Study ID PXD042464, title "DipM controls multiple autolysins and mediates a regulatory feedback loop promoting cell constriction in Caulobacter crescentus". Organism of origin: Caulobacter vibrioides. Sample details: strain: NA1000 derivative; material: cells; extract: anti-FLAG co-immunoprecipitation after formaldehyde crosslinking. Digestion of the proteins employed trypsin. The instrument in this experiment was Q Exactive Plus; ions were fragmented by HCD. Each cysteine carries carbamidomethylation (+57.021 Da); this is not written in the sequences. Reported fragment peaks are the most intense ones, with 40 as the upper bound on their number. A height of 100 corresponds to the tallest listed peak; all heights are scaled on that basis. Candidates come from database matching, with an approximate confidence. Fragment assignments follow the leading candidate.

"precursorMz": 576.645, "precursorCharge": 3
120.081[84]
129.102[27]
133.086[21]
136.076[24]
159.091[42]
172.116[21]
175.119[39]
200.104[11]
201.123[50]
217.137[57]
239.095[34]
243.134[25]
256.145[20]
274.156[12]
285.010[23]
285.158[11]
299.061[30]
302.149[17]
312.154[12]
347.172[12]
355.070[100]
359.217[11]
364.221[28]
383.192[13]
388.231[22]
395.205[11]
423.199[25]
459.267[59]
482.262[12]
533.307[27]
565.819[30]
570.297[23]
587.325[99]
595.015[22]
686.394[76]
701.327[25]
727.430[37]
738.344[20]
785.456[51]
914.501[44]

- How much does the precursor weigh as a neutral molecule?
  M = (m/z − 1.00728) × 3 = 1726.913 Da.

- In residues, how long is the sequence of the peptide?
  The peptide is 16 residues long.

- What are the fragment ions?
    175.12 y1
  200.10 int(QA)
  217.14 a2
  243.13 int(IE)
  274.16 a3
  285.16 int(VGQ)
  302.15 b3
  388.23 y3
  459.27 y4
  570.30 y5-NH3
  587.33 y5
  686.39 y6
  701.33 b7
  785.46 y7
  914.50 y8

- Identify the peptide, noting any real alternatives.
  MLGDVGQIEVVQANVR
Match probability: 0.90
Next best: n/a

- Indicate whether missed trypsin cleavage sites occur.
  No missed cleavages.

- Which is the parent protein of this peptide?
  NADH-ubiquinone oxidoreductase subunit (CCNA_03718, A0A0H3CCA7), residues 44 to 59.